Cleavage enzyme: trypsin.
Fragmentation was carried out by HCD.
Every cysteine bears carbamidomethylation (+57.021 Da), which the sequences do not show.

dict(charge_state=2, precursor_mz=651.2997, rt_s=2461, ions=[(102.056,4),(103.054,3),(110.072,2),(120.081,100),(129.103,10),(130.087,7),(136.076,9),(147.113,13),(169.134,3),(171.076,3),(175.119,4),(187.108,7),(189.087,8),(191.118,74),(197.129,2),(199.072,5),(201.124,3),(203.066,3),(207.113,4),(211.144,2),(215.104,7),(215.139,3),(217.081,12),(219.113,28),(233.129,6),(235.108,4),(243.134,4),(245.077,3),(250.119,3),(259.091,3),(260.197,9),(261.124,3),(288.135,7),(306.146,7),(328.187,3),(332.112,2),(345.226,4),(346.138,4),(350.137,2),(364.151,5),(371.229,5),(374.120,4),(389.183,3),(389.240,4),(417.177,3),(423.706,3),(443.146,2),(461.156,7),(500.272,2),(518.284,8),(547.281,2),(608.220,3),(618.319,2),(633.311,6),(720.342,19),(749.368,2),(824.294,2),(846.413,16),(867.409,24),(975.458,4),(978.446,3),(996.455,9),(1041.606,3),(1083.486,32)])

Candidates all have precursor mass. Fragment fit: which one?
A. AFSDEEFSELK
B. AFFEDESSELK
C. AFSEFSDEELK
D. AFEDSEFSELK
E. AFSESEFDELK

C, that is, AFSEFSDEELK.

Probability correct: 99%
Ion assignments: y1 +K at 147.113, y2 +L at 260.197, y3 +E at 389.240, y4 +E at 518.284, y5 +D at 633.311, y6 +S at 720.342, y7 +F at 867.409, y8 +E at 996.455, y9 +S at 1083.486, b2 +AF at 219.113, b3 +S at 306.146, y1-H2O at 129.103, y1-NH3 at 130.087, y3-H2O at 371.229, y4-H2O at 500.272, y8-H2O at 978.446, b3-H2O at 288.135, b4-H2O at 417.177, a2 at 191.118, int(SE-CO) at 189.087, int(SE-H2O) at 199.072, int(SD) at 203.066, int(FS-CO) at 207.113, int(EL-CO) at 215.139, int(SE) at 217.081, int(FS) at 235.108, int(EL) at 243.134, int(DE) at 245.077, int(EE) at 259.091, int(SDE) at 332.112, int(FSE-H2O) at 346.138, int(FSD) at 350.137, int(FSE) at 364.151, int(DEE) at 374.120, int(SDEE) at 461.156, immonium E at 102.056, immonium F at 120.081
Probable co-eluting peptide: DVIEPMASDGLR [z=2] - y1 at 175.119, b2 at 215.104, b3 at 328.187, y3 at 345.226, y5 at 547.281, y6 at 618.319, y8 at 846.413, y9 at 975.458